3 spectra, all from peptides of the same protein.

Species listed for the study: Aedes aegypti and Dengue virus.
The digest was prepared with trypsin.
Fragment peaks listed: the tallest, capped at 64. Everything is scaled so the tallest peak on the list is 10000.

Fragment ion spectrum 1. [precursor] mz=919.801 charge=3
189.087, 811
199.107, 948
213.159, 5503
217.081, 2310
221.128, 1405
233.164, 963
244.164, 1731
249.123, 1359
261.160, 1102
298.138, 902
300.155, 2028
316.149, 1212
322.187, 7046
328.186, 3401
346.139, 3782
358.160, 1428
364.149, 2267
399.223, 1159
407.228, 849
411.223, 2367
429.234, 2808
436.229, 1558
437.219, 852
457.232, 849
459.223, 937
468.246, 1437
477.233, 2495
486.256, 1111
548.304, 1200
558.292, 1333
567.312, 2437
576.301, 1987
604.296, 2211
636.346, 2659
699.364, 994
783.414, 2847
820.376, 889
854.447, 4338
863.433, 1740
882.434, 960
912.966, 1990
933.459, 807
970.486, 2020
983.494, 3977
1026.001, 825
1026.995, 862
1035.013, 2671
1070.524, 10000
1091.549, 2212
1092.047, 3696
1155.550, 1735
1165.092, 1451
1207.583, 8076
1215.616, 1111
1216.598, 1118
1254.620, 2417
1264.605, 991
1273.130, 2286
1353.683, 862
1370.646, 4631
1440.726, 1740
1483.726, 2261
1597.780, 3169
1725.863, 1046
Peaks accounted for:
  1070.524 y9+
  1207.583 y10+
  322.187 y2+
  213.159 b2+
  1370.646 y11+
  854.447 y7+
  983.494 y8+
  346.139 int DTF-H2O
  1092.047 y18++ M+1
  328.186 b3+
  1597.780 y13+
  783.414 y6+
  429.234 b4+
  1035.013 y17++
  636.346 y5+
  477.233 int DTFL
  411.223 b4-H2O+
  217.081 int DT
  1273.130 y21++
  364.149 int DTF
  1483.726 y12+
  1091.549 y18++
  604.296 y10++
  970.486 y16++
  912.966 y15++
  576.301 b5+
  863.433 y14++
  436.229 y3+
  1165.092 y19++
  358.160 int LED
  221.128 int TF-CO
  249.123 int TF
  558.292 b5-H2O+
  316.149 int VDT
  548.304 a5+
  1215.616 y20++
  261.160 int FL
  1725.863 y14+
  1264.605 y21-NH3++
  233.164 int FL-CO
  298.138 int VDT-H2O
  457.232 int LEDV
  1026.001 y17-H2O++
  189.087 int DT-CO
  933.459 b8+
Assignment: LVDTFLEDVKNLYHSEAFSINFR - 99%

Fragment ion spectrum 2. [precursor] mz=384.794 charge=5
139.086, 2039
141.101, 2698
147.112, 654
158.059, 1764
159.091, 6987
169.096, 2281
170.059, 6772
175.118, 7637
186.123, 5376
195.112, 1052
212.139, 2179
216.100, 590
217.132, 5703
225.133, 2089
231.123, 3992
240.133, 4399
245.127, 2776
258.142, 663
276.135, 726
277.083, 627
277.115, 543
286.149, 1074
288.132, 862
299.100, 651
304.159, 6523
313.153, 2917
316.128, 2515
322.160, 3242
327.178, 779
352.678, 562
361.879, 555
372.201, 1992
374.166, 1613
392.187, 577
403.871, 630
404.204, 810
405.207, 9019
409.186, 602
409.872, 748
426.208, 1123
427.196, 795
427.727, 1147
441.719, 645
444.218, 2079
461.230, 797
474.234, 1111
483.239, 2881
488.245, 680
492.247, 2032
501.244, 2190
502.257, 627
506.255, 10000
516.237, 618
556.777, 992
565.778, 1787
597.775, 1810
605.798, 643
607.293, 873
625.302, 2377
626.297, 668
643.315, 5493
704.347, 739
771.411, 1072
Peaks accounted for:
  506.255 y4+
  405.207 y3+
  175.118 y1+
  159.091 immonium W
  304.159 y2+
  217.132 int PF-CO
  643.315 y5+
  186.123 b2+
  240.133 int EK-H2O
  322.160 y5++
  313.153 y5-H2O++
  483.239 b4-H2O+
  245.127 int PF
  316.128 int WE
  625.302 y5-H2O+
  169.096 b2-NH3+
  501.244 b4+
  372.201 b3+
  597.775 y9++
  565.778 y9-CH4SO++
  286.149 y2-H2O+
  771.411 y6+
  288.132 int WE-CO
  276.135 int M(ox)K
  488.245 y4-H2O+
  258.142 int EK
  277.083 int EM(ox)
  277.115 int FE
Assignment: GKWEKPFEM(ox)KHTTER - 99%

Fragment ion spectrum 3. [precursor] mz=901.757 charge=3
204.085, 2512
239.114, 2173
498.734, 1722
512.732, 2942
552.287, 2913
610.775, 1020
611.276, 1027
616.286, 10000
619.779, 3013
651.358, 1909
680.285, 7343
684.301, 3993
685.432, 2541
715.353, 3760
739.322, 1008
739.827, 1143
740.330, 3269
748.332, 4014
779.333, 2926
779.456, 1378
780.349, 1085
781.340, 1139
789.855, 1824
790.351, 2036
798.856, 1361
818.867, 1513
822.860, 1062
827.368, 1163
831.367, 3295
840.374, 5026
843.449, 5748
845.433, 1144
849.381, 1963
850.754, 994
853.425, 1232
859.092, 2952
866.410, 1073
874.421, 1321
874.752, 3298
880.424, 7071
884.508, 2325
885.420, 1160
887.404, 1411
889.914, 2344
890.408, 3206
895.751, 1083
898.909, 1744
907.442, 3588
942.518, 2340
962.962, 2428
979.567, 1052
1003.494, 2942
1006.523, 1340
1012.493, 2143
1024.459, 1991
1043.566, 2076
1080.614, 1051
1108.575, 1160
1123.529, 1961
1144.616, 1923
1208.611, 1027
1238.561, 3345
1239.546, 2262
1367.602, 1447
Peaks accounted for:
  616.286 y5-CH4SO+
  680.285 y5+
  880.424 p-CH4SO+++
  843.449 y7-CH4SO+
  840.374 b14-H2O++
  748.332 b12++
  684.301 b11++
  715.353 y6-CH4SO+
  907.442 y7+
  1238.561 b10+
  740.330 b6+
  890.408 b15-H2O++ M+1
  619.779 b10++
  512.732 b8++
  1003.494 b17-H2O++
  962.962 b16++
  889.914 b15-H2O++
  942.518 y8-CH4SO+
  239.114 b2+
  1012.493 b17++
  1043.566 y9-CH4SO+
  790.351 b13-NH3++
  1024.459 b8+
  849.381 b14++
  1123.529 b9+
  1144.616 y10-CH4SO+
  789.855 b13-H2O++
  898.909 b15++
  1367.602 b11+
  887.404 b7+
  798.856 b13++
  1006.523 y8+
  739.827 b12-NH3++
  895.751 p-H2O+++
  611.276 b10-NH3++
  1208.611 y10+
  610.775 b10-H2O++
  739.322 b12-H2O++
Assignment: HTTERDFHVDEQTTVKVPM(ox)M(ox)NR - 99%

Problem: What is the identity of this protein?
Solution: Alpha-1-antiproteinase (SERPINA1, P34955, Bos taurus).

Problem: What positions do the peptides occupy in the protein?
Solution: LVDTFLEDVKNLYHSEAFSINFR (148-170), GKWEKPFEMKHTTER (214-228), HTTERDFHVDEQTTVKVPMMNR (224-245).

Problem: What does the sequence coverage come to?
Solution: 55 of 416 amino acid residues (13%).